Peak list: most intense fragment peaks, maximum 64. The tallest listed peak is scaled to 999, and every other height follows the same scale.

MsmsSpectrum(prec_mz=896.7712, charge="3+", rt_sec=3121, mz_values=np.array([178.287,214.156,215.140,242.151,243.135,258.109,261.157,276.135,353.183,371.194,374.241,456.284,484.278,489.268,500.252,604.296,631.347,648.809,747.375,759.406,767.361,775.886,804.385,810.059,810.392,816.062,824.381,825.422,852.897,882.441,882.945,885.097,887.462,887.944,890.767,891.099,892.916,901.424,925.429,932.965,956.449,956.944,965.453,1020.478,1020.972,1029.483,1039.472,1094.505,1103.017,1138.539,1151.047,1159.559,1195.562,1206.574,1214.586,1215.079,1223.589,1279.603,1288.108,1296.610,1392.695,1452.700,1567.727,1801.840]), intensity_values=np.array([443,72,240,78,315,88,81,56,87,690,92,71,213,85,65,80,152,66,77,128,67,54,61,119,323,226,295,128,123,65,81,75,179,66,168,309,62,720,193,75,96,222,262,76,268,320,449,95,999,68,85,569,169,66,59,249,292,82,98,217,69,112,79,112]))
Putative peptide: IEQLFQQPHDGVTGVNTGYDDLNK (very high, 99%)
PTMs: none | Molecular formula: C117H178N32O41 | Precursor mass error: +3.4 ppm | Explained intensity: 89% | Bonds covered: 21 of 23 | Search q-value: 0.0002 | Source protein: Replicative DNA helicase DnaB (dnaB, Q8X5V3) | Observed mass: 2687.292 Da | Order taken from the database: G11-V12, N23-K24
Interpreted peaks:
* 261.157 = y2
* 374.241 = y3
* 489.268 = y4
* 604.296 = y5
* 767.361 = y6
* 824.381 = y7
* 925.429 = y8
* 1039.472 = y9
* 1138.539 = y10
* 1195.562 = y11
* 1296.610 = y12
* 648.809 = y12^2
* 1452.700 = y14
* 1567.727 = y15
* 852.897 = y16^2
* 1801.840 = y17
* 901.424 = y17^2
* 965.453 = y18^2
* 1029.483 = y19^2
* 1103.017 = y20^2
* 1159.559 = y21^2
* 1223.589 = y22^2
* 816.062 = y22^3
* 1288.108 = y23^2
* 243.135 = b2
* 371.194 = b3
* 484.278 = b4
* 631.347 = b5
* 759.406 = b6
* 887.462 = b7
* 1392.695 = b12
* 747.375 = b13^2
* 775.886 = b14^2
* 825.422 = b15^2
* 882.441 = b16^2
* 932.965 = b17^2
* 1214.586 = b22^2
* 892.916 = y17-NH3^2
* 956.449 = y18-H2O^2
* 956.944 = y18-NH3^2
* 1020.478 = y19-H2O^2
* 1020.972 = y19-NH3^2
* 1094.505 = y20-NH3^2
* 1151.047 = y21-NH3^2
* 1215.079 = y22-NH3^2
* 353.183 = b3-H2O
* 215.140 = a2
* 456.284 = a4
* 890.767 = prec-H2O^3
* 891.099 = prec-NH3^3
* 214.156 = int(QL-CO)
* 242.151 = int(QL)
* 258.109 = int(EQ)
* 276.135 = int(FQ)
* 882.945 = b16^2 M+1

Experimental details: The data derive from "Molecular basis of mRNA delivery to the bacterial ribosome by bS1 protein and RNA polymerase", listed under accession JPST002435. The sample under study is from Escherichia coli. Conditions of this sample: fraction: peptide SEC fraction 8. Digest: trypsin. Acquisition: HCD on Orbitrap Fusion Lumos.